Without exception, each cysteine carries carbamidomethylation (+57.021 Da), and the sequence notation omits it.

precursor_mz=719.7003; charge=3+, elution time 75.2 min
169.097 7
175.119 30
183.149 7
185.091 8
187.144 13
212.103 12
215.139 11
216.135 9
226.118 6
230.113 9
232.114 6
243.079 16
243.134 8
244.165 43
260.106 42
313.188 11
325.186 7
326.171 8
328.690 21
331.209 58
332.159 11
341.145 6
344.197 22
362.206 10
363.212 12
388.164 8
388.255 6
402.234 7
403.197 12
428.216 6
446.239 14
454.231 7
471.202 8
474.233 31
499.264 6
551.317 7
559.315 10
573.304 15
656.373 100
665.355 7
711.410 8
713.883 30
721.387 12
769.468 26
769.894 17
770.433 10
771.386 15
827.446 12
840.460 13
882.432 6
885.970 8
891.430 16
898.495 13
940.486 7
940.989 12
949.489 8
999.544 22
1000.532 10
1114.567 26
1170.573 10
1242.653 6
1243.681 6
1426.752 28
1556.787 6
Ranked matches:
- MQQTIEPSKDTELPLDGVR | confident
Chemical formula: C91H153N25O33S
Calculated mass: 2156.0783 Da
Bonds covered: 14 of 18
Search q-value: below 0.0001
Protein's organism: Cupriavidus metallidurans
Order not fixed by the main ion series: M1-Q2, T4-E6, G17-V18
Fragment matches:
y6	656.37
y3	331.21
b2	260.11
y1	175.12
y13^2	713.88
y13	1426.75
y7	769.47
y10	1114.57
y9	999.54
y6^2	328.69
y14-NH3^2	769.89
b2-NH3	243.08
y4	446.24
internal-TI-CO	187.14
y8	898.50
y17-NH3^2	940.99
internal-QT-H2O	212.10
internal-TI	215.14
internal-PSK	313.19
y5	559.32
internal-QT	230.11
internal-SK	216.14
internal-PS	185.09
y17^2	949.49
internal-IE	243.13
internal-PLD	326.17
b4-H2O	471.20
b3	388.16
y12^2	665.36
y17-H2O^2	940.49
y11	1242.65
internal-PSKD	428.22
a2	232.11
Looks chimeric with: LRNDVLESQDVGDM[Oxidation]VANLR/3 at m/z 720.70, with b4 499.26, b6 711.41, b7 840.46, y8 891.43, b10 1170.57

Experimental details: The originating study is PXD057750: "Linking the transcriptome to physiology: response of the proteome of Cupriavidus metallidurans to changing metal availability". Sample origin: Cupriavidus metallidurans CH34. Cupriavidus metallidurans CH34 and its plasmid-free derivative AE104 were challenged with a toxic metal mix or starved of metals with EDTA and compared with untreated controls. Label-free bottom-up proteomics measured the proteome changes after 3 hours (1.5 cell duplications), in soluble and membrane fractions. Ultrasonication, ultracentrifugation into soluble and membrane fractions, SP3 digestion with trypsin/Lys-C, C18 cleanup; 180 min nanoLC gradient, Orbitrap Exploris 480 with FAIMS, label-free. The protease used was trypsin. The instrument in this experiment was Orbitrap Exploris 480; ions were fragmented by HCD.